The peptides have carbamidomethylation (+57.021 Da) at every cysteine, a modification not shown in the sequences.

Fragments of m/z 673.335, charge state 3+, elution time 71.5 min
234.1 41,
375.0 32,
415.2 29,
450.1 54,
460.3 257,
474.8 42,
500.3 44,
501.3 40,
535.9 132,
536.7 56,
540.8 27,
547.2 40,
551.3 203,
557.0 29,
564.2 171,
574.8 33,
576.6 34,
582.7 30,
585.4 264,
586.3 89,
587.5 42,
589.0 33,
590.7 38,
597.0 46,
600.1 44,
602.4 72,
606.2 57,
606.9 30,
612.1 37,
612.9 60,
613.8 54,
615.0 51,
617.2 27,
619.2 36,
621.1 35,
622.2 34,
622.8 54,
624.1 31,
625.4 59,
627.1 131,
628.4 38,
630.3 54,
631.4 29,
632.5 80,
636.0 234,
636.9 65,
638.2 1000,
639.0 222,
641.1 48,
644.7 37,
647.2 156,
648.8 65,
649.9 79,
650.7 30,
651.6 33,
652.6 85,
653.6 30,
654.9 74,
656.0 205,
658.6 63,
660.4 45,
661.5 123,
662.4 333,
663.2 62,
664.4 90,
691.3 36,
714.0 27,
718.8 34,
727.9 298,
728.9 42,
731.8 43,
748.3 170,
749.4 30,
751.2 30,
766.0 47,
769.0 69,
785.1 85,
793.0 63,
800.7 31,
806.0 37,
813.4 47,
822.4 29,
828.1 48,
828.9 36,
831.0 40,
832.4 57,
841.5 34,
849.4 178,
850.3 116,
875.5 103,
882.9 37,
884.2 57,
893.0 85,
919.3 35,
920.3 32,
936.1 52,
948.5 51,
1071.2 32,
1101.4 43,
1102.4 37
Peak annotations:
  234.1 y2 +SK
  450.1 y4 +SE
  564.2 y5 +N
  748.3 y7 +AL
  849.4 y8 +T
  948.5 y9 +V
  841.5 b7
  535.9 b10^2+ +SAA
  585.4 b11^2+ +V
  727.9 b14^2+ +TAL
  785.1 b15^2+ +N
  893.0 b17^2+ +SE
  875.5 y17-H2O^2+
  636.0 b12^2+ or y18^3+
  662.4 b13-H2O^2+ or y13^2+
  749.4 y7 isotope
  850.3 y8 isotope
Rank 1: LHPMSQFSAAVTALNSESK (confident, 99%)
Mods: none
Intensity explained: 29%
Cleavages seen: 7 of 18
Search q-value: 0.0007
Measured neutral mass: 2016.983 Da
Order not shown by the fragments: L1-F7, S8-A10, A13-L14, S16-E17, S18-K19

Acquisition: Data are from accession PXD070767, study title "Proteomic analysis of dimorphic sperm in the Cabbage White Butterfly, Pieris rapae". The sample originates from Pieris rapae rapae. Sperm from ejaculatory duct separated by panning in PBS with protease inhibitor, pelleted; tryptic peptides on 50 cm PepMap C18, 240 min gradient, Orbitrap Fusion Lumos DDA positive mode, CID MS2; label-free quantification in Proteome Discoverer 2.4. Sample details: health: wild-caught adult male. Proteins were digested with trypsin. Instrument: Orbitrap Fusion Lumos, CID. Fragment masses are of low resolution, good to about 0.5 m/z.